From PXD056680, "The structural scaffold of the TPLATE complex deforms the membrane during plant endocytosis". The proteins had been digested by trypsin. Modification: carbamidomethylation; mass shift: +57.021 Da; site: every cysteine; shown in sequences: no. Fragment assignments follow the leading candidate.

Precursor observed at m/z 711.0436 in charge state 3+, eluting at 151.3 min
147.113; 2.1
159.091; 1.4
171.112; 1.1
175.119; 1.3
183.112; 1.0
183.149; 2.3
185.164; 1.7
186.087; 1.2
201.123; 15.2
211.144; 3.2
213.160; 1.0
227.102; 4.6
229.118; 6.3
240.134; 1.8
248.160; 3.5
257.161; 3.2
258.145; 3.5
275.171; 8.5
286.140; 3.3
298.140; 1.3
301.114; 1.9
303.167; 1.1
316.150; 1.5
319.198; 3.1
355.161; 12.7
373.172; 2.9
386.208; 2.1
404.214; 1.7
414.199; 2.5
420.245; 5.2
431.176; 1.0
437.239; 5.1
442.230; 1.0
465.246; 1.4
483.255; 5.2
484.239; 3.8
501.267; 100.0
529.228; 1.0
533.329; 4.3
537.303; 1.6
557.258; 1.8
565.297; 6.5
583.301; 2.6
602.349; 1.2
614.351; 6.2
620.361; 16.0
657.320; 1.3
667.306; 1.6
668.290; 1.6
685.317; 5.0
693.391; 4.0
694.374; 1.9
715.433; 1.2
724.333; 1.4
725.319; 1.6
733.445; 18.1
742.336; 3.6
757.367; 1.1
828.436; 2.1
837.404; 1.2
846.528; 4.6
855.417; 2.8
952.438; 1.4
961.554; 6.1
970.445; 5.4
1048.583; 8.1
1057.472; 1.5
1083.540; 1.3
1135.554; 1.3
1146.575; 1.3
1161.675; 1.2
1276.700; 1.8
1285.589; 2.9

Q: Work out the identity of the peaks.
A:
147.113,y1 +K
248.160,y2 +T
319.198,y3 +A
420.245,y4 +T
533.329,y5 +L
620.361,y6 +S
733.445,y7 +L
846.528,y8 +I
961.554,y9 +D
1048.583,y10 +S
1161.675,y11 +L
1276.700,y12 +D
229.118,b2 +DI
286.140,b3 +G
414.199,b4 +Q
529.228,b5 +D
685.317,b7 +GV
742.336,b8 +G
855.417,b9 +L
970.445,b10 +D
1083.540,b11 +L
1285.589,b13 +SD
602.349,y6-H2O
715.433,y7-H2O
667.306,b7-H2O
668.290,b7-NH3
724.333,b8-H2O
837.404,b9-H2O
952.438,b10-H2O
201.123,a2
258.145,a3
657.320,a7
298.140,int DLS-H2O
301.114,int GQD
316.150,int DLS
431.176,int DLSD

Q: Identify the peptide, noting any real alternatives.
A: DIGQDGVGLDLSDILSLTATK (99%)